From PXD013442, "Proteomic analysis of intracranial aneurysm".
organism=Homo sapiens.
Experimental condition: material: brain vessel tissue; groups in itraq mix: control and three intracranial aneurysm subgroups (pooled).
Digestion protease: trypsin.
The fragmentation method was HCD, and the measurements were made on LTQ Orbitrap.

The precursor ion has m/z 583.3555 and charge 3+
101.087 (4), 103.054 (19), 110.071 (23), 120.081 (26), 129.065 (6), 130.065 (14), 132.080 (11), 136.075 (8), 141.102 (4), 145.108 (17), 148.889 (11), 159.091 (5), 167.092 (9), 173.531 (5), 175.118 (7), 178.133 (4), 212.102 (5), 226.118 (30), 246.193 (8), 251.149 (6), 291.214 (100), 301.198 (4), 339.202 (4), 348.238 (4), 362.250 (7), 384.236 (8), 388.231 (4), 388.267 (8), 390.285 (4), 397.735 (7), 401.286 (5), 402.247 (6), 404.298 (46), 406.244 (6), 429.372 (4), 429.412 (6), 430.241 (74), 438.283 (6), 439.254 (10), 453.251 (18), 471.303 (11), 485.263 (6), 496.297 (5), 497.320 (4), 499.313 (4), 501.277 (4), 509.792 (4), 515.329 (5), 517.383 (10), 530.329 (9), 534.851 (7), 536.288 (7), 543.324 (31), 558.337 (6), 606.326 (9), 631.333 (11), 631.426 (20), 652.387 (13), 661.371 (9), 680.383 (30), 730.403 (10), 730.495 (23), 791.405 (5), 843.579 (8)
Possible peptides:
  [iTRAQ4plex]-IGDLHPQIVNLLK[iTRAQ4plex]	0.90
Modified residues: an iTRAQ 4-plex tag on the N-terminus and an iTRAQ 4-plex tag on K13 | Chemical formula: C75[13C]6H138N20[15N]2O20 | Precursor mass error: -8.7 ppm | Explained intensity: 60% | Bond coverage: 9 of 12 | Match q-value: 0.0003 | Source protein: Collagen alpha-3(VI) chain (COL6A3, P12111) | Measured neutral mass: 1747.045 Da
Fragment matches: 291.214 -> y1+ | 404.298 -> y2+ | 517.383 -> y3+ | 631.426 -> y4+ | 730.495 -> y5+ | 843.579 -> y6+ | 534.851 -> y8++ | 430.241 -> b3+ | 543.324 -> b4+ | 680.383 -> b5+ | 453.251 -> b7++ | 509.792 -> b8++ | 501.277 -> b8-NH3++ | 402.247 -> a3+ | 515.329 -> a4+ | 652.387 -> a5+ | 226.118 -> internal PQ | 251.149 -> internal LH | 339.202 -> internal PQI | 110.071 -> immonium H | 145.108 -> tag ion